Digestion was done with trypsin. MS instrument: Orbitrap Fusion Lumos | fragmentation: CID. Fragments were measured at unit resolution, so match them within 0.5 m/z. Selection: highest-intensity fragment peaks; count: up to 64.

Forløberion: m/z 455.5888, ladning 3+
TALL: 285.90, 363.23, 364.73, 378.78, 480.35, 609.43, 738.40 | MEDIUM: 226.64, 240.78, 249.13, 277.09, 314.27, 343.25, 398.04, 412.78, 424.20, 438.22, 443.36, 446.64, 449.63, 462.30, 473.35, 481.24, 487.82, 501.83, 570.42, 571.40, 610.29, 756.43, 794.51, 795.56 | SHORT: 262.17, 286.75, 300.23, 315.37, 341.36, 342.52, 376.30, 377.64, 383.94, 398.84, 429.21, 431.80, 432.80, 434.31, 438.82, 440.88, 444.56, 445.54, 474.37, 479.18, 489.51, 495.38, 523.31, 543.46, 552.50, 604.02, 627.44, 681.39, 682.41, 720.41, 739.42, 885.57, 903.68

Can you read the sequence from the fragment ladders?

The precursor is at m/z 455.5888, its charge is 3+, and its neutral mass is 1363.745 Da.

Start at 19.018 (water plus a proton) and follow the y series from the C-terminus:
y2 262.17: +243.15 = a gap, perhaps D + Q, or E + N, or G + W, or R + S
y3 363.23: +101.06 = T
y4 462.30: +99.07 = V
y6 738.40: +276.10 = a gap, perhaps E + F, or E + M(+15.99), or L/I + Y
Last y ion to MH+: 626.35 = a gap of unknown composition

b series from the N-terminal end, starting value H+ (1.007):
b1 343.25: +342.24 = L/I with the terminal +229.16
b2 480.35: +137.10 = H
b3 627.44: +147.09 = F
b4 756.43: +128.99 = E

Given the precursor mass, the b ion at 756.43 and the y ion at 462.30 break bonds that are 147.03 apart: F

These singly charged ions give only part of the sequence: [TMT6plex]-LHFEFVT[243.15]. Leu and Ile weigh the same, so both are written L.

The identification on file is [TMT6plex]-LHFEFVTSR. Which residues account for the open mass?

SR weighs 243.133, for the gap of 243.15.
Its calculated mass is 1363.745 Da, and the precursor gives 1363.745.

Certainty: very high, 99%
What each peak is: 262.17 y2; 314.27 b3^2; 343.25 b1; 363.23 y3; 378.78 b4^2; 443.36 y7^2 or b5-H2O^2; 449.63 p-H2O^3; 462.30 y4; 480.35 b2; 481.24 b2 isotope; 501.83 b6^2; 609.43 y5 or b3-H2O; 627.44 b3; 720.41 y6-H2O; 738.40 y6; 739.42 y6 isotope; 756.43 b4